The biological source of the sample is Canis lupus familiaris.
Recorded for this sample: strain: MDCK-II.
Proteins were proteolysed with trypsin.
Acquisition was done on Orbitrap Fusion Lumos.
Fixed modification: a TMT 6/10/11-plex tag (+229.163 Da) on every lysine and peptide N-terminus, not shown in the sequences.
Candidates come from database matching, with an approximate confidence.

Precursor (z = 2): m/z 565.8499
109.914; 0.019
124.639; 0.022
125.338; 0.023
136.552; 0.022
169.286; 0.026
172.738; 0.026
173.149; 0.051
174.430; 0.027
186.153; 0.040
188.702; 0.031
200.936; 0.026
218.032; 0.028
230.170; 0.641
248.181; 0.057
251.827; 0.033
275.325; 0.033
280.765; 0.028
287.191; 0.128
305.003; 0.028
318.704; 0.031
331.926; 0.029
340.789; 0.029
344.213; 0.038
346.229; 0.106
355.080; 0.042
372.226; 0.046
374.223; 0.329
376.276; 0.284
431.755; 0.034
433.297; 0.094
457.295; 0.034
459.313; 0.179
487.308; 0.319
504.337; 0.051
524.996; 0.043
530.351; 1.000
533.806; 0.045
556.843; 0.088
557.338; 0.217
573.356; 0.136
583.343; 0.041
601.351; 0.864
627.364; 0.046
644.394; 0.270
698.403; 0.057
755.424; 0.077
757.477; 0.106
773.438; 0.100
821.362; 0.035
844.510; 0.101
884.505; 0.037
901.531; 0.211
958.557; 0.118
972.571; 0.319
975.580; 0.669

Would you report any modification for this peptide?
None.

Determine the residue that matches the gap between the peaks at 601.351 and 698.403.
Observed difference: 97.052. Matching residue: proline (P). Residue mass: 97.053.

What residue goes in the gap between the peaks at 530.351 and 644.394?
The separation is 114.043, consistent with asparagine (N) at residue mass 114.043.

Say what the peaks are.
y1 +K = 376.276 | y2 +G = 433.297 | y3 +P = 530.351 | y4 +N = 644.394 | y5 +L = 757.477 | y6 +S = 844.510 | b1 +G = 287.191 | b2 +S = 374.223 | b3 +L = 487.308 | b4 +N = 601.351 | b5 +P = 698.403 | b6 +G = 755.424 | y4-NH3 = 627.364 | b4-H2O = 583.343 | a2 = 346.229 | a3 = 459.313 | a4 = 573.356 | p-H2O++ = 556.843 | p-NH3++ = 557.338 | cleaved tag = 230.170

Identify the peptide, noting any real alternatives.
GSLNPGK [99%]

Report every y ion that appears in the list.
y1, y2, y3, y4, y5 and y6.

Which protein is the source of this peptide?
hexokinase (HK1, A0A8C0PYV8), residues 366 to 372 (shared; other genes: 4).

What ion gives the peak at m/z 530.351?
It is y3 at m/z 530.351: the last 3 residues (PGK), charge 1+.

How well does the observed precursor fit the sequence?
The error is -0.8 ppm, given a calculated m/z of 565.8503.